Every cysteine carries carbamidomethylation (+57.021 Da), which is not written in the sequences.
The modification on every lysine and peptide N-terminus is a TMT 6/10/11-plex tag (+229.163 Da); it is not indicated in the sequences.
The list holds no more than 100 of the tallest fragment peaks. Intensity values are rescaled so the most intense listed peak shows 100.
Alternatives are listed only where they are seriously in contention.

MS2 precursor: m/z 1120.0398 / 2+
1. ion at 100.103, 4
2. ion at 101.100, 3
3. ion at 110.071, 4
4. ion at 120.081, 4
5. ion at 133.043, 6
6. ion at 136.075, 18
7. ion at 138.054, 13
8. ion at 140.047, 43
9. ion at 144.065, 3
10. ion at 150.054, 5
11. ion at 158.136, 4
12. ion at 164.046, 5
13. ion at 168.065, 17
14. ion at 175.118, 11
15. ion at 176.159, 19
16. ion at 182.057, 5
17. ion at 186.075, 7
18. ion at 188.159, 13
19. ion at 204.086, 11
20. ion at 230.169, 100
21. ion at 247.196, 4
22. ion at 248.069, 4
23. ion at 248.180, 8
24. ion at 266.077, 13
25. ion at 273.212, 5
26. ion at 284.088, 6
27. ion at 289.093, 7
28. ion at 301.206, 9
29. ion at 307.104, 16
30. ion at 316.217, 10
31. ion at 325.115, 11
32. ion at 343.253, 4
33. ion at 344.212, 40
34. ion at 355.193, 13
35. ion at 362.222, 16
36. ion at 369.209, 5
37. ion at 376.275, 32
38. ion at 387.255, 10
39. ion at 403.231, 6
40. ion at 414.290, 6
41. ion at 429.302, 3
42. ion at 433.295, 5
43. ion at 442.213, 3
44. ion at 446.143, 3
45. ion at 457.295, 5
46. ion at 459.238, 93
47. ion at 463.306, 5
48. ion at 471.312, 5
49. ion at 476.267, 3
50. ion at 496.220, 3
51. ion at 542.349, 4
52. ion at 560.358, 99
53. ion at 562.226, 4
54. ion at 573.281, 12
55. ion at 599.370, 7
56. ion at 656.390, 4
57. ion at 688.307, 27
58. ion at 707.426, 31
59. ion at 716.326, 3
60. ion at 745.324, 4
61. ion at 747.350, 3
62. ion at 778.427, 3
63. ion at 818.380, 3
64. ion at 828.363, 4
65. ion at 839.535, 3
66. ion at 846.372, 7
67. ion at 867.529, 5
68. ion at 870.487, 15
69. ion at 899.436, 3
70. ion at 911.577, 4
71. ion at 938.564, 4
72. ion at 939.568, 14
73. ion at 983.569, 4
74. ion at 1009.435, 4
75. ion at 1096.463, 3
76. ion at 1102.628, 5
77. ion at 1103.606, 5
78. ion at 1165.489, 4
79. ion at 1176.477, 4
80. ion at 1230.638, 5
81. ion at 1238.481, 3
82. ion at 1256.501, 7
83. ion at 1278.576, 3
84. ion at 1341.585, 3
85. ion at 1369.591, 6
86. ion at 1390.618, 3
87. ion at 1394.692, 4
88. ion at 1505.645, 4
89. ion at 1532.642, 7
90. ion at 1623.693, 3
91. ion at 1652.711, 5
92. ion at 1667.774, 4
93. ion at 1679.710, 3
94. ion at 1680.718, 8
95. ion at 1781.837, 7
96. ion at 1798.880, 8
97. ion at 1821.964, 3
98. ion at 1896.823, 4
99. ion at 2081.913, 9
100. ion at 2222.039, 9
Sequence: NN[+0.9840]NDGTYSCIYFPSK (0.98)
Modified residues: deamidation on N2 | Calculated mass: 2238.0669 Da | Bond coverage: 14 of 14 | Protein match: Calponin-homology (CH) domain-containing protein (NEMVEDRAFT_v1g239614, A7RNL3) | Location: 961-975 | Protein's organism: Nematostella vectensis | Observed mass: 2238.065 Da | Order taken from the database: none
Ion assignments:
- F immonium, 120.081
- C(cam) immonium, 133.043
- Y immonium, 136.075
- intact tag, 230.169
- internal SC, 248.069
- a1, 316.217
- b1, 344.212
- y1, 376.275
- b2-NH3, 442.213
- b2, 459.238
- y2, 463.306
- y3-H2O, 542.349
- y3, 560.358
- b3, 573.281
- b4, 688.307
- y4, 707.426
- b5, 745.324
- a6, 818.380
- b6-H2O, 828.363
- b6, 846.372
- y5, 870.487
- y6, 983.569
- b7, 1009.435
- b8, 1096.463
- y8, 1230.638
- b9-H2O, 1238.481
- b9, 1256.501
- a10, 1341.585
- b10, 1369.591
- b11, 1532.642
- b12, 1679.710

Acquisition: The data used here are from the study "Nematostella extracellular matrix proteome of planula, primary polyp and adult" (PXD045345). Organism of origin: Nematostella vectensis. The sample: material: decellularized mesoglea (extracellular matrix). Peptides were generated by digestion with trypsin. Mass spectrometer: Q Exactive.